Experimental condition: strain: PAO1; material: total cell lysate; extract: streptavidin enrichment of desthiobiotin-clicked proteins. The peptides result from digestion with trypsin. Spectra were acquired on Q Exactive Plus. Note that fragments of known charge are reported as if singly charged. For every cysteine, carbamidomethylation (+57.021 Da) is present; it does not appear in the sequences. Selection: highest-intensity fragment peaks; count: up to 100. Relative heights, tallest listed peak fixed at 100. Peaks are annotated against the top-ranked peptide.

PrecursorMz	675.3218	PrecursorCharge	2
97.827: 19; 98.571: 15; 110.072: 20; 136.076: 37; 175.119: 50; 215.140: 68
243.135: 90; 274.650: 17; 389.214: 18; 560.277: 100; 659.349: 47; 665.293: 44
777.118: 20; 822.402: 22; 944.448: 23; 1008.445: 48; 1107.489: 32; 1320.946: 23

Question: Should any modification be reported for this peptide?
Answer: Yes. Modification list: oxidation on M8.

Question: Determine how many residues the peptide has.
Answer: Peptide length = 11 residues.

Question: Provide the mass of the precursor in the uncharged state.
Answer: The calculation (m/z − 1.00728) × 2 returns 1348.629 Da.

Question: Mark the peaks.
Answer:
mz,ion
175.119,y(1) +R
389.214,y(3) +VD
665.293,y(5) +EM[Oxidation]
1008.445,y(8) +SQQ
243.135,b(2) +EI
944.448,y(8)-CH4SO
215.140,a(2)

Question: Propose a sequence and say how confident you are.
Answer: EIVSQQEM[Oxidation]VDR, 99%

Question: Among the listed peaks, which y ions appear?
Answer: y1, y3, y5 and y8.

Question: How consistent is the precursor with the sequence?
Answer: From the calculated m/z, 675.3219, an error of -0.2 ppm follows.